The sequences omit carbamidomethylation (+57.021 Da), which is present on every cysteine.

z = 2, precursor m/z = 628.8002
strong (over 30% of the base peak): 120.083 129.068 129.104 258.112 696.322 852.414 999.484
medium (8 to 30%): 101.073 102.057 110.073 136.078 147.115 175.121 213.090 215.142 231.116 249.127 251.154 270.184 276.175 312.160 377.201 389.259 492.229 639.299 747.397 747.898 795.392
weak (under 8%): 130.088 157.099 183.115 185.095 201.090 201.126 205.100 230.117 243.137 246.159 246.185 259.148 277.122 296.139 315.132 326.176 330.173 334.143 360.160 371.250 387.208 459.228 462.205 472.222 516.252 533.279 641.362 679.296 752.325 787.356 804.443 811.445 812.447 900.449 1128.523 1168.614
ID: GAEFGVGFDMAR
Reliability: very high
Modifications: none
Molecular formula: C55H81N15O17S
Bond coverage: 10 of 11
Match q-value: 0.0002
Order not fixed by the main ion series: G1-A2
Labelled peaks:
696.322,y6
852.414,y8
129.104,internal GV-CO
129.068,b2
258.112,b3
120.083,immonium F
999.484,y9
101.073,a2
102.057,immonium E
377.201,y3
795.392,y7
639.299,y5
175.121,y1
492.229,y4
249.127,internal EF-CO
205.100,internal FG
277.122,internal EF
462.205,b5
201.090,internal AE
230.117,a3
334.143,internal EFG
246.159,y2
1128.523,y10
679.296,y6-NH3
157.099,internal GV

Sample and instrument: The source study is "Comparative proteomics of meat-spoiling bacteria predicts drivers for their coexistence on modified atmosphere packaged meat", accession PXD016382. Experimental condition: material: bacterial cells; medium: meat simulation medium; time: exponential growth phase. Proteolytic enzyme: trypsin. MS2 spectra: HCD, acquired on Q Exactive HF-X.